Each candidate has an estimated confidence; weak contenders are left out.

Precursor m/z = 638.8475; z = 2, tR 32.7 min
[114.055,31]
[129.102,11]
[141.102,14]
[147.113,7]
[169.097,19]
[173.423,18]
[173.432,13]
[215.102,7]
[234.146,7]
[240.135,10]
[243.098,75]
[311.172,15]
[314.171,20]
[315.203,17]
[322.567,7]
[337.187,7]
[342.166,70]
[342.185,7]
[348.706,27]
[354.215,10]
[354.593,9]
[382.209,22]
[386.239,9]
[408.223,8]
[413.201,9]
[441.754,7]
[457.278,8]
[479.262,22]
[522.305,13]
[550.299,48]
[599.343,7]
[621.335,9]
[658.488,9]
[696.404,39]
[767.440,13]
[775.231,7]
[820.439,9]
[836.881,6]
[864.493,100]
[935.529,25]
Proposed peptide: (ac)-AEVAPAPAAAAPAK
ID confidence: 0.99
Also possible: n/a
Modified residues: acetylation on the N-terminus
Formula: C57H93N15O18
Calculated monoisotopic mass: 1275.6823 Da
Matched intensity: 76%
Bonds covered: 10 of 13
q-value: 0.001
Order not shown by the fragments: P7-A9, P12-A13
Marked peaks: 114.055 = b1; 129.102 = y1-H2O; 141.102 = internal-AP-CO; 147.113 = y1; 169.097 = internal-AP; 215.102 = a2; 240.135 = internal-APA; 243.098 = b2; 311.172 = internal-APAA; 314.171 = a3; 315.203 = y3; 337.187 = internal-APAP; 342.166 = b3; 348.706 = y8²⁺; 382.209 = internal-PAAAA; 386.239 = y4; 408.223 = internal-PAPAA; 413.201 = b4; 457.278 = y5; 479.262 = internal-PAPAAA; 696.404 = y8; 767.440 = y9; 864.493 = y10; 935.529 = y11

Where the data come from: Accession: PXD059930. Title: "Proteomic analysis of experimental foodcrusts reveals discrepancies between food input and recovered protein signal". enzyme=trypsin. Note that the data were acquired on Orbitrap Fusion with HCD fragmentation.